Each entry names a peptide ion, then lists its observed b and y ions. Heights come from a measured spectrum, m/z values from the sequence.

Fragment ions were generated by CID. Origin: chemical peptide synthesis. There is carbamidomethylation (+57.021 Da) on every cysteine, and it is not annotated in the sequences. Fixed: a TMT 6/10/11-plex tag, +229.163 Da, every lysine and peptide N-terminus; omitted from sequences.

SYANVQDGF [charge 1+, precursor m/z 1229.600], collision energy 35
480.27 6 b2
551.30 8 b3
665.35 24 b4
764.41 27 b5
892.47 19 b6
1007.50 100 b7
1064.52 10 b8

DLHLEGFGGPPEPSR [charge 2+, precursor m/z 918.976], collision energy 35
345.20 46 b1
359.20 25 y3
458.28 29 b2
488.25 2 y4
549.79 2 b8^2
578.30 4 b9^2
585.30 5 y5
595.34 59 b3
626.83 5 b10^2
675.36 2 b11^2
682.35 32 y6
690.34 7 y13^2
708.42 37 b4
739.37 22 y7
746.88 9 y14^2
788.40 1 b13^2
796.39 38 y8
831.92 2 b14^2
837.47 57 b5
894.49 13 b6
943.46 14 y9
1000.48 100 y10
1041.56 21 b7
1098.58 19 b8
1129.53 60 y11
1155.60 35 b9
1242.61 66 y12
1252.65 4 b10
1379.67 43 y13
1478.75 30 b12
1492.75 37 y14
1662.83 5 b14

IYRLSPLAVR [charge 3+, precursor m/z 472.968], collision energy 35
175.12 17 y1
274.19 1 y2
278.18 10 y5^2
321.70 2 y6^2
331.71 20 b3^2
343.25 8 b1
345.22 10 y3
388.26 3 b4^2
431.77 8 b5^2
456.29 2 y8^2
458.31 16 y4
480.30 1 b6^2
506.32 8 b2
536.84 25 b7^2
537.82 11 y9^2
555.36 40 y5
572.36 100 b8^2
621.89 62 b9^2
642.39 12 y6
755.48 11 y7
1143.71 4 b8

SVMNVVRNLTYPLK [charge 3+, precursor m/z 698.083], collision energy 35
293.71 6 y3^2
317.20 8 b1
375.24 4 y4^2
376.28 51 y1
416.27 8 b2
489.36 16 y2
508.30 24 b7^2
539.33 4 y7^2
547.31 12 b3
565.32 16 b8^2
586.41 100 y3
617.38 4 y8^2
621.86 14 b9^2
661.35 29 b4
666.91 22 y9^2
672.39 31 b10^2
716.45 6 y10^2
749.48 39 y4
753.92 39 b11^2
760.42 33 b5
773.47 10 y11^2
802.45 16 b12^2
838.99 27 y12^2
850.52 24 y5
858.99 18 b13^2
859.49 37 b6
888.52 22 y13^2
963.61 6 y6
1015.59 4 b7
1077.65 14 y7
1242.72 2 b9
1343.77 4 b10
1506.83 10 b11

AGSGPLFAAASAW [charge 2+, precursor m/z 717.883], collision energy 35
276.13 25 y2
363.17 25 y3
434.20 25 y4
505.24 25 y5
576.28 50 y6
859.49 100 b7
930.52 100 b8
1001.56 50 b9
1072.60 100 b10
1159.63 50 b11

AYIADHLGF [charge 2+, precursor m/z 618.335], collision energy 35
336.19 2 y3
450.74 100 b6^2
464.27 1 b2
473.25 5 y4
507.28 50 b7^2
535.80 46 b8^2
577.35 2 b3
588.28 2 y5
648.39 4 b4
763.42 31 b5
900.48 13 b6

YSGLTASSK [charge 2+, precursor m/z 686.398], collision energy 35
361.72 4 y5^2
376.28 100 y1
393.23 42 b1
418.26 1 y6^2
446.77 2 y7^2
463.31 25 y2
480.27 30 b2
490.28 8 y8^2
537.29 27 b3
550.34 46 y3
621.38 53 y4
650.37 61 b4
722.42 68 y5
751.42 35 b5
822.46 33 b6
835.51 16 y6
892.53 41 y7
909.49 18 b7
979.56 77 y8
996.52 45 b8